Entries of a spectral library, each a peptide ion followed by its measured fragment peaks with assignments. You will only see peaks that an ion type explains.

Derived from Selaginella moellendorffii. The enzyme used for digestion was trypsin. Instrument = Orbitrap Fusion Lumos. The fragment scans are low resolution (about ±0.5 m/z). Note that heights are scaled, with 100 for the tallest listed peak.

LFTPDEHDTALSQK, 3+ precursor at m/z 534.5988
[
261.3:5 = b(2),
475.4:3 = y(4),
515.0:25 = y(9) 2+,
621.1:47 = y(11) 2+ or b(11) 2+,
647.3:4 = y(6),
671.6:100 = y(12) 2+,
744.8:10 = y(13) 2+
]
Confidence: 99%